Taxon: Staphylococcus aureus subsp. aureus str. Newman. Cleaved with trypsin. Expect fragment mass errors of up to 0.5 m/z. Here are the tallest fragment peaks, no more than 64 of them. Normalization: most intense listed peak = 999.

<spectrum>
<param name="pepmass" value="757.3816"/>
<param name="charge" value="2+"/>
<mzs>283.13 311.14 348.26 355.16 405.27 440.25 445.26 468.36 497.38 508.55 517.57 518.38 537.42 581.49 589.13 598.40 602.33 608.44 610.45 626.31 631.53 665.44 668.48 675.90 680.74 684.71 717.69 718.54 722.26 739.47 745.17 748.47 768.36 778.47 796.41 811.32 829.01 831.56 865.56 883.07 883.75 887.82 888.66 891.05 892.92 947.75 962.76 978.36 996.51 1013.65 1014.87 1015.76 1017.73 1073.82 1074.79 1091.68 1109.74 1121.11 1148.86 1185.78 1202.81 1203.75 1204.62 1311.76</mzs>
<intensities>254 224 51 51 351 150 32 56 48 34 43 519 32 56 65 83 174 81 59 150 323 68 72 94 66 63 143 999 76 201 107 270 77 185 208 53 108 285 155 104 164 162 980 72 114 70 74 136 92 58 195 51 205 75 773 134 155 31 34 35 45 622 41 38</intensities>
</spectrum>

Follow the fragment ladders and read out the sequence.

The neutral mass calculated from the precursor m/z 757.3816 and charge 2+ is 1512.749 Da.

y series | from C-terminus | start H2O + H+ (19.018):
y? 348.26: +329.24 = an unresolved gap
y? 405.27: +57.01 = G
y? 518.38: +113.11 = L/I
y? 631.53: +113.15 = L/I
y? 718.54: +87.01 = S
y? 831.56: +113.02 = L/I
y? 888.66: +57.10 = G
y? 1017.73: +129.07 = E
y? 1074.79: +57.06 = G
y? 1203.75: +128.96 = E
Mass difference, last y ion to MH+: 310.01 = a gap that could be F + Y, or M(+15.99) + Y

b ions: N-terminus first, starting mass one proton (1.007):
b2 311.14: +310.13 = a gap that could be F + Y, or M(+15.99) + Y
b3 440.25: +129.11 = E
b4 497.38: +57.13 = G
b5 626.31: +128.93 = E
b7 796.41: +170.10 = a gap that could be A + V, or G + L/I
b8 883.75: +87.34 = S
b9 996.51: +112.76 = L/I
b10 1109.74: +113.23 = L/I
MH+ minus water minus the last b ion: 386.01 = an unresolved gap

The steps fix <gap 310.13>EGEGLSLLG<gap 329.24>, where a mass stands for residues that they leave open. Leu and Ile weigh the same, so both are written L.

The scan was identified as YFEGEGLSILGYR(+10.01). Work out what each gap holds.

310.13: YF, 310.132 by calculation
329.24: YR(+10.01), 329.173 by calculation
Total: 1512.749 Da calculated, 1512.749 Da from the precursor.

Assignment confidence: 99%
Peak annotations: 283.13 = a2; 311.14 = b2; 348.26 = y2; 405.27 = y3; 440.25 = b3; 497.38 = b4; 518.38 = y4; 598.40 = a5; 602.33 = y11^2; 608.44 = b5-18; 626.31 = b5; 631.53 = y5; 665.44 = b6-18; 675.90 = y12^2; 718.54 = y6; 748.47 = precursor-18^2; 778.47 = b7-18; 796.41 = b7; 831.56 = y7; 865.56 = b8-18; 883.75 = b8; 888.66 = y8; 996.51 = b9; 1017.73 = y9; 1074.79 = y10; 1091.68 = b10-18; 1109.74 = b10; 1148.86 = b11-18; 1185.78 = y11-18; 1203.75 = y11; 1204.62 = y11 iso1; 1311.76 = b12-18